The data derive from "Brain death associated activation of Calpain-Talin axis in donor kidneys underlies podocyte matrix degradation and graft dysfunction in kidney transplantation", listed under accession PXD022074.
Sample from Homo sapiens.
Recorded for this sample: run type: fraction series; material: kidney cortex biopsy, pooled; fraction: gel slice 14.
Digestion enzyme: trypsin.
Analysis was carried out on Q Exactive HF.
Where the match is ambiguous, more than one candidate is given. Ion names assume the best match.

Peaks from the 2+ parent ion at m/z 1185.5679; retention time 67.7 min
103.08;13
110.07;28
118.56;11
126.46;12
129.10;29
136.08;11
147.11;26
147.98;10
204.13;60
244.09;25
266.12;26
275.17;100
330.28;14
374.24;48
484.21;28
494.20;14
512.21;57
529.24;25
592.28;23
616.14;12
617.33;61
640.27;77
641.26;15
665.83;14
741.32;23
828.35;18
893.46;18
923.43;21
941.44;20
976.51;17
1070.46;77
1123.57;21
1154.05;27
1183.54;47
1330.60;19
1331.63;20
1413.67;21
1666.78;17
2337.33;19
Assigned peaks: 275.17 y3+ | 1070.46 b10+ | 640.27 b6+ | 617.33 y6+ | 204.13 y2+ | 512.21 b5+ | 374.24 y4+ | 1183.54 b11+ | 129.10 y1-H2O+ | 484.21 a5+ | 110.07 imm. H | 266.12 int(HQ) | 147.11 y1+ | 244.09 int(NE) | 592.28 b11++ | 741.32 b7+ | 923.43 b9-H2O+ | 1123.57 y10-CH4SO+ | 1413.67 b13-CH4SO+ | 941.44 b9+ | 1330.60 b12+ | 828.35 b8+ | 893.46 y8+ | 976.51 y9-CH4SO+ | 665.83 b12++ | 494.20 b5-H2O+ | 136.08 imm. Y
Putative peptide: DGTTHQTSLELFM(+15.99)YLNEVAGK (prob. 99%)
Precursor mass error: +0.1 ppm
Explained intensity: 83%
Bond coverage: 14 of 20
Source protein: Argininosuccinate synthase (ASS1, P00966)